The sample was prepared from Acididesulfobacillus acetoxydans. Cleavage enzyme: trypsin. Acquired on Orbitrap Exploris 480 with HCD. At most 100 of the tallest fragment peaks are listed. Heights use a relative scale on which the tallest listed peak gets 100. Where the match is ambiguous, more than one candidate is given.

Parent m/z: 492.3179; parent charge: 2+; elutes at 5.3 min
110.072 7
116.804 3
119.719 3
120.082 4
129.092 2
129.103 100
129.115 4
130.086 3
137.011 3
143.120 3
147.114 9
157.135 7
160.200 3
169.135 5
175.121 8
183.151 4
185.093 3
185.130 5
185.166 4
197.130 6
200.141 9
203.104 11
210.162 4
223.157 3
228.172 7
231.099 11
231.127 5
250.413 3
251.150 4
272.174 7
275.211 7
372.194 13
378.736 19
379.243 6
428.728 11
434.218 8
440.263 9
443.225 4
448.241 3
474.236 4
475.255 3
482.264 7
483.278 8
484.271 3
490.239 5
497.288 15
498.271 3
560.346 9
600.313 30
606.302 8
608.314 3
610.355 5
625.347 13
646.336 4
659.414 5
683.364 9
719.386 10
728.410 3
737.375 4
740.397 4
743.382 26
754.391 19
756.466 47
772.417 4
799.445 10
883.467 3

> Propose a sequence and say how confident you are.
{"KVPVVADKK": "99%"}

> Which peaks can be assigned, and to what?
129.103 → y(1)-H2O
130.086 → y(1)-NH3
147.114 → y(1)
210.162 → b(2)-H2O
228.172 → b(2)
275.211 → y(2)
378.736 → y(7)²⁺
560.346 → y(5)
659.414 → y(6)
756.466 → y(7)

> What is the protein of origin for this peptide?
CBS domain protein (DEACI_0293, A0A8S0XUR8), residues 119 to 127.

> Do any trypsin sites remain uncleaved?
2, located after K1 and K8.

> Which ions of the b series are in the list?
b2.